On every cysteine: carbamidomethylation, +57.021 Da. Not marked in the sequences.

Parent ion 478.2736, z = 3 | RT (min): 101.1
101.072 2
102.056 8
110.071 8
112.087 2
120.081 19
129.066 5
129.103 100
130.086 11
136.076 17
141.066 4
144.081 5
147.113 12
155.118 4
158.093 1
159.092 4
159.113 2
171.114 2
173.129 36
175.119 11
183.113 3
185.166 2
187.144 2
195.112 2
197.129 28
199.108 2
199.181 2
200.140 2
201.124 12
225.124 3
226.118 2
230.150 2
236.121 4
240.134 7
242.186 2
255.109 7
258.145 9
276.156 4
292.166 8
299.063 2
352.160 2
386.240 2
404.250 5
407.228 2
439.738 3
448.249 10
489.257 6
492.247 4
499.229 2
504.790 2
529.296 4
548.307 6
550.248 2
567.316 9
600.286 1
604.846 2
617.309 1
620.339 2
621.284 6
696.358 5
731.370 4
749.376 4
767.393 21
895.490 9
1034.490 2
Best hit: (-17.03)-QLLSLKAEYKEK
ID confidence: confident
Modifications: cyclisation to pyroglutamate on the N-terminus | Precursor mass error: +1.1 ppm | Intensity explained: 60% | Bonds covered: 10 of 11 | Taxon: Homo sapiens | Observed mass: 1431.799 Da | Order not shown by the fragments: Q1-L2
Fragment matches:
101.072 2 immonium Q
102.056 8 immonium E
110.071 8 none
112.087 2 none
120.081 19 none
129.066 5 none
129.103 100 y1-H2O
130.086 11 y1-NH3
136.076 17 immonium Y
141.066 4 none
144.081 5 none
147.113 12 y1
155.118 4 none
158.093 1 none
159.092 4 none
159.113 2 none
171.114 2 none
173.129 36 none
175.119 11 none
183.113 3 none
185.166 2 none
187.144 2 none
195.112 2 none
197.129 28 a2
199.108 2 none
199.181 2 none
200.140 2 none
201.124 12 none
225.124 3 b2
226.118 2 none
230.150 2 none
236.121 4 none
240.134 7 none
242.186 2 none
255.109 7 none
258.145 9 y2-H2O
276.156 4 y2
292.166 8 none
299.063 2 none
352.160 2 none
386.240 2 y3-H2O
404.250 5 y3
407.228 2 b4-H2O
439.738 3 y7-NH3++
448.249 10 y7++
489.257 6 none
492.247 4 KAEY internal
499.229 2 none
504.790 2 y8++
529.296 4 none
548.307 6 y9++
550.248 2 EYKE internal
567.316 9 y4
600.286 1 none
604.846 2 y10++
617.309 1 none
620.339 2 none
621.284 6 none
696.358 5 y5
731.370 4 none
749.376 4 y6-H2O
767.393 21 y6
895.490 9 y7
1034.490 2 none

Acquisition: The material is from Homo sapiens. Experimental condition: material: peripheral blood mononuclear cells; treatment: inflammatory stimulation; extract: cytoplasmic protein fraction; method: Q Exactive, shotgun LC-MS/MS. The protease here was trypsin. Which fragmentation method? HCD.